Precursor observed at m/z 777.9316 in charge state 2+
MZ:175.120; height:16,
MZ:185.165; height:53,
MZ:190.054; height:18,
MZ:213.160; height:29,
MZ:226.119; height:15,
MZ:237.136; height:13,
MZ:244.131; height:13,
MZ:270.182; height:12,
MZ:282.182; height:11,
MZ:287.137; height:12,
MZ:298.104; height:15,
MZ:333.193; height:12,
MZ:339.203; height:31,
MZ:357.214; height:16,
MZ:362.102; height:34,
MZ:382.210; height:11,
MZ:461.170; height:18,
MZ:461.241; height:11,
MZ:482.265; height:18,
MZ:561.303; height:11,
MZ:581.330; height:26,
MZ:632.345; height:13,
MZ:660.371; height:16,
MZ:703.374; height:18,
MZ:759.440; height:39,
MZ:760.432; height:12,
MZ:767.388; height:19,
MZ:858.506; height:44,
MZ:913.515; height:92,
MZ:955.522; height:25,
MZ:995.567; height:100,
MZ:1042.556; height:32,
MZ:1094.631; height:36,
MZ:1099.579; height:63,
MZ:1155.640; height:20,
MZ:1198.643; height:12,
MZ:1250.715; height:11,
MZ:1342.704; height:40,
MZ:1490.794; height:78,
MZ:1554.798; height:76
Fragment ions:
a2	185.165
b2	213.160
internal GSV-H2O	226.119
internal GSV	244.131
b3	270.182
internal PIA	282.182
y2	333.193
b4-H2O	339.203
b4	357.214
y4	561.303
internal PIAAEV	581.330
y5	632.345
y6	703.374
y8	913.515
y9	1042.556
y10	1099.579
y11	1198.643
y13	1342.704
Proposed sequence: VLGSVGEPIAAEVWK
Conf.: 99%
Modified residues: none
Formula: C72H115N17O21
Mass error: +2.1 ppm
Bond coverage: 10 of 14
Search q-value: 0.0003
Organism: Sordaria macrospora
Precursor neutral mass: 1553.849 Da

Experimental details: Organism: Sordaria macrospora. Sample conditions: material: mycelium; medium: biomalt maize medium (BMM), liquid; time: 3 days growth; extract: anti-TagRFP-T pulldown, in-gel tryptic digest. Proteins were cut into peptides with trypsin. Acquisition instrument: Q Exactive HF. These are deconvoluted peaks, so an ion of higher charge, the precursor included, can appear at its 1+ m/z.